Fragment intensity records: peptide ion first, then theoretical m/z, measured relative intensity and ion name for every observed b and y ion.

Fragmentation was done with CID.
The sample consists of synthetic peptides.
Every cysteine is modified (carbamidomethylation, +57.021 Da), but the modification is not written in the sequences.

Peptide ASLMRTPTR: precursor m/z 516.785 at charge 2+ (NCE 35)
159.0764 382 "b2"
175.1190 4082 "y1"
272.1605 1188 "b3"
276.1666 598 "y2"
280.1547 85 "b5(2+)"
315.6877 415 "y5(2+)"
330.6785 33 "b6(2+)"
373.2194 4199 "y3"
379.2049 277 "b7(2+)"
381.2080 748 "y6(2+)"
403.2010 677 "b4"
429.7287 3352 "b8(2+)"
437.7500 2549 "y7(2+)"
474.2671 6210 "y4"
481.2660 1345 "y8(2+)"
559.3021 3698 "b5"
630.3682 391 "y5"
660.3497 2558 "b6"
757.4025 393 "b7"
761.4087 464 "y6"
858.4502 9999 "b8"
874.4927 149 "y7"
961.5248 21 "y8"

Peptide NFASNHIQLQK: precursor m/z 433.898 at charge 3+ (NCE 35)
138.0893 13 "y2(2+)"
147.1128 170 "y1"
194.6314 22 "y3(2+)"
258.6606 77 "y4(2+)"
262.1186 5585 "b2"
275.1714 162 "y2"
315.2027 394 "y5(2+)"
333.1557 1045 "b3"
336.1484 96 "b6(2+)"
383.7321 310 "y6(2+)"
388.2554 465 "y3"
392.6905 135 "b7(2+)"
420.1878 164 "b4"
440.7536 951 "y7(2+)"
456.7198 43 "b8(2+)"
484.2696 9999 "y8(2+)"
513.2618 121 "b9(2+)"
516.3140 875 "y4"
534.2307 74 "b5"
577.2911 213 "b10(2+)"
593.3224 3276 "y10(2+)"
629.3981 286 "y5"
671.2896 65 "b6"
766.4570 61 "y6"
784.3737 22 "b7"
880.4999 22 "y7"
912.4323 11 "b8"
967.5320 2 "y8"
1025.5164 5 "b9"
1038.5691 2 "y9"

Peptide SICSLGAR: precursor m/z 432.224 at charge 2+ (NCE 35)
175.1190 203 "y1"
201.1234 2090 "b2"
208.6344 20 "y4(2+)"
246.1561 206 "y2"
252.1505 23 "y5(2+)"
303.1775 2126 "y3"
332.1658 5454 "y6(2+)"
361.1540 1365 "b3"
388.7078 355 "y7(2+)"
416.2616 670 "y4"
448.1860 171 "b4"
503.2936 2619 "y5"
561.2701 548 "b5"
618.2916 105 "b6"
663.3243 9999 "y6"
689.3287 89 "b7"
776.4083 3 "y7"